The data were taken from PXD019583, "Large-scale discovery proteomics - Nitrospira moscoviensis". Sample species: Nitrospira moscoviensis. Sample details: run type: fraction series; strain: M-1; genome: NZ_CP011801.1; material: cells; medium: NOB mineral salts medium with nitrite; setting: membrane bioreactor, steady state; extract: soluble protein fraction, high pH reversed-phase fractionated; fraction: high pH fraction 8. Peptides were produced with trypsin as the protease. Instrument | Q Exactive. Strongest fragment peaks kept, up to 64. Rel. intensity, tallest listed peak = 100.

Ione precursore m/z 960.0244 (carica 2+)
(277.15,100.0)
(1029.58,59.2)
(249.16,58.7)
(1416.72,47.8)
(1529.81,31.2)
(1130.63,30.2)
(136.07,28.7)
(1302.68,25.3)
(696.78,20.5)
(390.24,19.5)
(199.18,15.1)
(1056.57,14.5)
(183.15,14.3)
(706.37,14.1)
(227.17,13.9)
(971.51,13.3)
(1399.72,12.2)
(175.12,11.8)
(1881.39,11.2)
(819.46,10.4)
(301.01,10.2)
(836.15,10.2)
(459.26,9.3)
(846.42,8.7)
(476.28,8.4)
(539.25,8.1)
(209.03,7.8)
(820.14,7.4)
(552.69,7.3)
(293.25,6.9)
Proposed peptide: YLILNGDTPLLTETTVR
Probability: 0.99
Modified residues: none
Theoretical neutral mass: 1918.0411 Da
Precursor mass error: -3.6 ppm
Matched intensity: 78%
Bonds covered: 10 of 16
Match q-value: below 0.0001
Precursor neutral mass: 1918.034 Da
Stretches of unproven order: Y1-L2, G6-D7, P9-L10, T12-E13, T14-V16
Fragment ions: b2 at 277.15 | y9 at 1029.58 | a2 at 249.16 | y13 at 1416.72 | y14 at 1529.81 | y10 at 1130.63 | imm Y at 136.07 | y12 at 1302.68 | b3 at 390.24 | internal-LI-28 at 199.18 | y6 at 706.37 | internal-LI at 227.17 | y13-17 at 1399.72 | y1 at 175.12 | y7 at 819.46 | y4-17 at 459.26 | y4 at 476.28